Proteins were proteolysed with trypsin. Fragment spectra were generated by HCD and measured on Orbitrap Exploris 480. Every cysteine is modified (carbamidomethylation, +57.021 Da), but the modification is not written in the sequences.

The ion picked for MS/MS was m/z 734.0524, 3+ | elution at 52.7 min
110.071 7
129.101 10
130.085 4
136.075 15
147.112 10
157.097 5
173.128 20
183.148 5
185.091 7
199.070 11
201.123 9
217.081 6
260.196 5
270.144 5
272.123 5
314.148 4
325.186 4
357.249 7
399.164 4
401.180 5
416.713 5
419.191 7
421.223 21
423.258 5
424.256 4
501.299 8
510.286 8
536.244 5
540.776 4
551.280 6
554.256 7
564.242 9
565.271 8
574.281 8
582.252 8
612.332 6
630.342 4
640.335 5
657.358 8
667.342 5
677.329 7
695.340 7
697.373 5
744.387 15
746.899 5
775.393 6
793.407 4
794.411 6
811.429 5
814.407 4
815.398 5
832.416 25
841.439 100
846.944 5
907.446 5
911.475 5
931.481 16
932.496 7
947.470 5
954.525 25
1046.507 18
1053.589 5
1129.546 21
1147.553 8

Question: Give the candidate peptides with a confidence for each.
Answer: VPINSTYGVDTVIPSFSYLK [very high]

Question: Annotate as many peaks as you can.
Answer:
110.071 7 unknown
129.101 10 y1-18
130.085 4 y1-17
136.075 15 imm(Y)
147.112 10 y1
157.097 5 int. GV
173.128 20 int. TV-28
183.148 5 unknown
185.091 7 int. PS
199.070 11 int. DT-18
201.123 9 int. TV
217.081 6 int. DT
260.196 5 y2
270.144 5 unknown
272.123 5 int. GVD
314.148 4 unknown
325.186 4 int. PIN
357.249 7 unknown
399.164 4 unknown
401.180 5 unknown
416.713 5 unknown
419.191 7 int. PSFS
421.223 21 y7^2+
423.258 5 y3
424.256 4 b4
501.299 8 unknown
510.286 8 y4
536.244 5 unknown
540.776 4 unknown
551.280 6 unknown
554.256 7 unknown
564.242 9 unknown
565.271 8 unknown
574.281 8 unknown
582.252 8 int. PSFSY
612.332 6 b6
630.342 4 unknown
640.335 5 y5-17
657.358 8 y5
667.342 5 unknown
677.329 7 unknown
695.340 7 int. PSFSYL
697.373 5 unknown
744.387 15 y6
746.899 5 unknown
775.393 6 b7
793.407 4 unknown
794.411 6 unknown
811.429 5 unknown
814.407 4 b8-18
815.398 5 b8-17
832.416 25 b8
841.439 100 y7
846.944 5 unknown
907.446 5 unknown
911.475 5 unknown
931.481 16 b9
932.496 7 unknown
947.470 5 unknown
954.525 25 y8
1046.507 18 b10
1053.589 5 y9
1129.546 21 b11-18
1147.553 8 b11